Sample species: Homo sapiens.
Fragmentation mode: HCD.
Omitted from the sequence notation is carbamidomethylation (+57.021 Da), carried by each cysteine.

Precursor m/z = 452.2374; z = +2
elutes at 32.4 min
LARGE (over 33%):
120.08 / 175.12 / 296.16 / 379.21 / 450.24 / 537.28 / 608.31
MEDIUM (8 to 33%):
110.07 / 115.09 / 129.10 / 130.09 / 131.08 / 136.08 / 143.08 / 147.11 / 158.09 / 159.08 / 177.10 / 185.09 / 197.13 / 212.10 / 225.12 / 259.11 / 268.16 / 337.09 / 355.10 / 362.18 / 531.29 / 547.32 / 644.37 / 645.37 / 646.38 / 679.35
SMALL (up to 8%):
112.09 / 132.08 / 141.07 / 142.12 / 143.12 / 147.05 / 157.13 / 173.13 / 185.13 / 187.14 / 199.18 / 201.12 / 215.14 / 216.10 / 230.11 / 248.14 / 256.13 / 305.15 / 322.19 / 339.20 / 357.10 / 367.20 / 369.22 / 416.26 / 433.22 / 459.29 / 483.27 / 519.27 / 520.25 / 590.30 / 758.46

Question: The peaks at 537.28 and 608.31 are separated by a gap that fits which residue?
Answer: They sit 71.03 apart, and that matches alanine (A) (residue mass 71.04).

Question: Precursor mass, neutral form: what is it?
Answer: 902.460 Da; that is (m/z − 1.00728) times 2.

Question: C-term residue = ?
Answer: Residue: arginine (R).

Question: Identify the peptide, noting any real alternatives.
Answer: (pyro)-QLAASAGFR - almost certain

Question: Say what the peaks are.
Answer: 175.12 [y1] | 322.19 [y2] | 379.21 [y3] | 450.24 [y4] | 537.28 [y5] | 608.31 [y6] | 679.35 [y7] | 225.12 [b2] | 296.16 [b3] | 367.20 [b4] | 158.09 [y1-NH3] | 362.18 [y3-NH3] | 433.22 [y4-NH3] | 519.27 [y5-H2O] | 520.25 [y5-NH3] | 590.30 [y6-H2O] | 197.13 [a2] | 268.16 [a3] | 339.20 [a4] | 115.09 [AA-CO internal] | 131.08 [AS-CO internal] | 141.07 [AS-H2O internal] | 143.08 [AA internal] | 157.13 [LA-CO internal] | 159.08 [AS internal] | 185.13 [LA internal] | 212.10 [AAS-H2O internal] | 216.10 [SAG internal] | 230.11 [AAS internal] | 112.09 [imm(R-NH3)] | 120.08 [imm(F)]

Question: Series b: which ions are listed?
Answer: b2, b3 and b4.

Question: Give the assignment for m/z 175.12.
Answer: The ion at m/z 175.12 is y1, corresponding to the last residue (R), charge 1+.

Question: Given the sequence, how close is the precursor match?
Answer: A theoretical m/z of 452.2378 puts the error at -0.8 ppm.